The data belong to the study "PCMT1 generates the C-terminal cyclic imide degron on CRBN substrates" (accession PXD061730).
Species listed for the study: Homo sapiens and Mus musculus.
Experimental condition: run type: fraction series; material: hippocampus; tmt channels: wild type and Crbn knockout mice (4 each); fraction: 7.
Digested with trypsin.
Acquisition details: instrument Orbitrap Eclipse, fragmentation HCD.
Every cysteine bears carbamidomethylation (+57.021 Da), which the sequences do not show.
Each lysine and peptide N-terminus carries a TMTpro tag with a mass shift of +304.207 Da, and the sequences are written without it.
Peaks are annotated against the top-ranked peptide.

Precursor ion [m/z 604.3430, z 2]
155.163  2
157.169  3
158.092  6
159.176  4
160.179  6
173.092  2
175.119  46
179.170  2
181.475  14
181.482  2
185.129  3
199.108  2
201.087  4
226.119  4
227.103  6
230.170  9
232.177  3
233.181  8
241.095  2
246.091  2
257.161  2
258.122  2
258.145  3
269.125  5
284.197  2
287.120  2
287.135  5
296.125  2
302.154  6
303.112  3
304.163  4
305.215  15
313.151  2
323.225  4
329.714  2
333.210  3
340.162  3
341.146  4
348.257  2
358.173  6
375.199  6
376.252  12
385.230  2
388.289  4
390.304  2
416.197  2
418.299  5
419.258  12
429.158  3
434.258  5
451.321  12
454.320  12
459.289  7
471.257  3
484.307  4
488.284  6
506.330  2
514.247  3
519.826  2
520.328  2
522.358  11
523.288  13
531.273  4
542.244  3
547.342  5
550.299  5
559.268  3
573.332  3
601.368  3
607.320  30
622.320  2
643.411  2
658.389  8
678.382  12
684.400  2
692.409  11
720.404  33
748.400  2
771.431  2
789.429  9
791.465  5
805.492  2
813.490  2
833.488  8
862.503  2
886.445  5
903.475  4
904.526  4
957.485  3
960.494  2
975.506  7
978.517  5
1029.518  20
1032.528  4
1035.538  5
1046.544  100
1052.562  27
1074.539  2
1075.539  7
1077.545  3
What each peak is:
175.119  y1 +R
304.163  y2 +E
375.199  y3 +A
488.284  y4 +I
601.368  y5 +I
658.389  y6 +G
789.429  y7 +M
419.258  b1 +N
550.299  b2 +M
607.320  b3 +G
720.404  b4 +I
833.488  b5 +I
904.526  b6 +A
158.092  y1-NH3
287.135  y2-NH3
358.173  y3-NH3
471.257  y4-NH3
692.409  a4
805.492  a5
284.197  int. GII
302.154  int. MGI
305.215  cleaved tag
Peptide: NMGIIAER
Reliability: secure
Modifications: only the fixed ones; Mass error: -0.1 ppm; Share of listed intensity explained: 33%; Backbone bonds with an ion: 7 of 7; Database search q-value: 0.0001; Species: Mus musculus; Observed mass: 1206.671 Da; Order not shown by the fragments: none